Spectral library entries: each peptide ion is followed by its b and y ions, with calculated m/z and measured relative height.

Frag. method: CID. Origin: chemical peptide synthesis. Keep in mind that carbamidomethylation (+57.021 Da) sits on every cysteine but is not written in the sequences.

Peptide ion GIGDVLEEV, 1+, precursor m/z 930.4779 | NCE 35
343.161	20	b4
376.171	10	y3
442.230	140	b5
489.255	120	y4
555.314	180	b6
588.324	80	y5
684.356	460	b7
760.372	110	y7
813.399	999	b8

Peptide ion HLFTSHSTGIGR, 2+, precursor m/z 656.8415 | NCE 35
232.140	20	y2
251.150	340	b2
345.224	10	y3
398.219	70	b3
402.246	30	y4
407.712	20	y8++
458.236	30	y9++
499.266	30	b4
503.294	50	y5
531.770	90	y10++
541.275	30	b10++
586.298	50	b5
588.312	200	y11++
590.326	150	y6
723.357	50	b6
727.385	140	y7
810.389	30	b7
814.417	170	y8
911.437	20	b8
915.464	330	y9
1062.533	999	y10
1081.542	40	b10
1138.564	20	b11
1175.617	60	y11

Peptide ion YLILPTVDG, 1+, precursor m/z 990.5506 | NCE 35
390.239	60	b3
488.235	999	y5
503.323	80	b4
600.376	20	b5
601.319	370	y6
701.423	70	b6
714.403	70	y7
800.492	769	b7
915.519	360	b8